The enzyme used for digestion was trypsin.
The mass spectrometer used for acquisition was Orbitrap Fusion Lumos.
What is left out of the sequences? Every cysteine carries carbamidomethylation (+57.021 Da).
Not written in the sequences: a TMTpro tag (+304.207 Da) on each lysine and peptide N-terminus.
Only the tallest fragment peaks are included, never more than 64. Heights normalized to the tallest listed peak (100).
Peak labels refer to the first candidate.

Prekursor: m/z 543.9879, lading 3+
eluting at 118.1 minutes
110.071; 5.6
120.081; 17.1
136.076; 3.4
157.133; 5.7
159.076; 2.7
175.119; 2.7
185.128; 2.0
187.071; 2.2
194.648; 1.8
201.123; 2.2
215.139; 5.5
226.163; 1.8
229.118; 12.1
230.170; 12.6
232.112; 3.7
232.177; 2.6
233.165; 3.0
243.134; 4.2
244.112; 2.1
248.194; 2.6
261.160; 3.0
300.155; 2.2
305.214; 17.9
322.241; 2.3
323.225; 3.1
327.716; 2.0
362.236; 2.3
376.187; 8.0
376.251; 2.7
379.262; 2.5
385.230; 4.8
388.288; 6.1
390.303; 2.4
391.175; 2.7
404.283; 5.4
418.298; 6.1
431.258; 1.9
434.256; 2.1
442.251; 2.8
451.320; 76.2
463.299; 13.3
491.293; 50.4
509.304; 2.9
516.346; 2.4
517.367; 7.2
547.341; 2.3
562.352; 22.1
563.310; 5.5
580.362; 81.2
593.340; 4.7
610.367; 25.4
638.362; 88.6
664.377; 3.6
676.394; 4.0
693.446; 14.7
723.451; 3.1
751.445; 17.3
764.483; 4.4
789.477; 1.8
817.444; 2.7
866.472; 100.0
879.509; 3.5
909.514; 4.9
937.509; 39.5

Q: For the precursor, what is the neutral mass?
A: Neutral mass = 3 × (m/z − 1.00728) = 1628.942 Da.

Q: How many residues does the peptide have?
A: Number of residues: 8.

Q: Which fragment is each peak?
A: 451.320 y1, 226.163 y1 2+, 580.362 y2, 693.446 y3, 764.483 y4, 879.509 y5, 491.293 b1, 638.362 b2, 751.445 b3, 866.472 b4, 937.509 b5, 562.352 y2-H2O, 431.258 y5-H2O 2+, 463.299 a1, 610.367 a2, 723.451 a3, 909.514 a5, 157.133 int. AL-CO, 159.076 int. DA-CO, 185.128 int. AL, 187.071 int. DA, 201.123 int. LD-CO, 215.139 int. LE-CO, 229.118 int. LD, 233.165 int. FL-CO, 243.134 int. LE, 261.160 int. FL, 300.155 int. LDA, 376.187 int. FLD, 120.081 imm. F, 305.214 tag ion

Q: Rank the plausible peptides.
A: WFLDALEK, probability 0.99